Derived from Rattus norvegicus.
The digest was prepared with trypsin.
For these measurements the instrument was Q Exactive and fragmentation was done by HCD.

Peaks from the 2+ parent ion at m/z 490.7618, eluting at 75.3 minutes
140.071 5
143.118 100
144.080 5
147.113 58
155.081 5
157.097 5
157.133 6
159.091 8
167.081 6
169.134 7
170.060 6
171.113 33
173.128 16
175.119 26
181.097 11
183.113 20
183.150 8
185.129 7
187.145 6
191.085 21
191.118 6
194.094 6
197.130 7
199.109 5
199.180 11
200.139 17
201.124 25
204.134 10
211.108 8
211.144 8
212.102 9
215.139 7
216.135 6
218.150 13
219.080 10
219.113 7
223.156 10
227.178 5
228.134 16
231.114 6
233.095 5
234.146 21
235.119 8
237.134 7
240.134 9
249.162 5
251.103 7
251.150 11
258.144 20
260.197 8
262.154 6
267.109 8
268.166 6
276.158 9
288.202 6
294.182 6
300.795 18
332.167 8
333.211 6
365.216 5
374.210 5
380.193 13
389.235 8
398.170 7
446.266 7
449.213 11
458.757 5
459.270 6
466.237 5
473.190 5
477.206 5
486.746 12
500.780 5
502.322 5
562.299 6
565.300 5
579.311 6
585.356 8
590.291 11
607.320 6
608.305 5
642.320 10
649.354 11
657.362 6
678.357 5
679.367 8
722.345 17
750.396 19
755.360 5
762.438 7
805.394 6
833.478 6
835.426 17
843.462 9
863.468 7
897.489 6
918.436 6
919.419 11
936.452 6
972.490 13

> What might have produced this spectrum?
M(ox)AIM(ox)LLEK (high)

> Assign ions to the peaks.
147.113: y1 +K | 276.158: y2 +E | 389.235: y3 +L | 502.322: y4 +L | 649.354: y5 +M(ox) | 762.438: y6 +I | 833.478: y7 +A | 219.080: b2 +M(ox)A | 332.167: b3 +I | 258.144: y2-H2O | 585.356: y5-CH4SO | 155.081: b2-CH4SO | 268.166: b3-CH4SO | 191.085: a2
Likely co-fragmented peptide: GLQTVHINENFAK (3+, m/z 490.93): 171.113: b2 | 218.150: y2 | 365.216: y3 | 608.305: y5 | 722.345: y6 | 835.426: y7 | 863.468: b8 | 972.490: y8